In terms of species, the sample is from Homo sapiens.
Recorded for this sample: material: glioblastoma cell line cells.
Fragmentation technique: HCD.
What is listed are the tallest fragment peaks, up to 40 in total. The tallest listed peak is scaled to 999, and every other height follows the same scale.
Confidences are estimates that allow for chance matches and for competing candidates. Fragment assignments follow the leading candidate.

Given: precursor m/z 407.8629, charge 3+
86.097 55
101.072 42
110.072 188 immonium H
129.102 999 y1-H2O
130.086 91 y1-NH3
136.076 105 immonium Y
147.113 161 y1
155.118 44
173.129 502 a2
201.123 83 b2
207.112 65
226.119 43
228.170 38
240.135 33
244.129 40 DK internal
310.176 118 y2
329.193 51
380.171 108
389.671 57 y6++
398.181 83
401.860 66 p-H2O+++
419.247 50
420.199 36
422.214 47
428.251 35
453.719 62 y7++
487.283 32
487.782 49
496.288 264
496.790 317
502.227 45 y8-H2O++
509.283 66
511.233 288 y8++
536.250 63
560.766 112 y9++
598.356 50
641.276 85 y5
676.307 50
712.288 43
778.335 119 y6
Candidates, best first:
1. TVDKHSDEYK: firm
Mods: none | Elemental formula: C52H80N14O20 | Monoisotopic mass: 1220.5673 Da | Precursor mass error: -0.4 ppm | Intensity explained: 65% | Bond coverage: 7 of 9 | Source protein: CCAAT/enhancer-binding protein beta (CEBPB, P17676) | Location: 266-275 | Measured neutral mass: 1220.567 Da | Residues whose order the peaks leave open: S6-E8